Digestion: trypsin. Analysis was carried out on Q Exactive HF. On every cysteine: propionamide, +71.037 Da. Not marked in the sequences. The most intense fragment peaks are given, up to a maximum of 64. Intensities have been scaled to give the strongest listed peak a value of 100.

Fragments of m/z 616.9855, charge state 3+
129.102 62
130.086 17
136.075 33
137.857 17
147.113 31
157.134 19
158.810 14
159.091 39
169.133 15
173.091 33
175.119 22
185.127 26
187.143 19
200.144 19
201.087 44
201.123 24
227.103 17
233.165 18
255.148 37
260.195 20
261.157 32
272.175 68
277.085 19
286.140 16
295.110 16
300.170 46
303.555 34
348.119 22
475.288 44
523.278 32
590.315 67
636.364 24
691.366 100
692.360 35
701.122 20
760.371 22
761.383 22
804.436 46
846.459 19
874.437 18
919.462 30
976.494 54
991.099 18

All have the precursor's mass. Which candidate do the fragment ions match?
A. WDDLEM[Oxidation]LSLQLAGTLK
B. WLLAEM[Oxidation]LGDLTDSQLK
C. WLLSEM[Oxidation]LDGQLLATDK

Which one? B, WLLAEM[Oxidation]LGDLTDSQLK. Tally of matched b and y ions: 2 for A, 10 for B and 2 for C.

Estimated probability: 99%
Fragment ions: 147.113 y_1; 260.195 y_2; 475.288 y_4; 590.315 y_5; 691.366 y_6; 804.436 y_7; 919.462 y_8; 976.494 y_9; 300.170 b_2; 760.371 b_6; 129.102 y_1-H2O; 130.086 y_1-NH3; 272.175 a_2; 157.134 internal-LA-CO; 173.091 internal-AE-CO; 185.127 internal-LA; 201.087 internal-AE; 277.085 internal-EM[Oxidation]; 286.140 internal-LGD; 348.119 internal-AEM[Oxidation]; 159.091 immonium W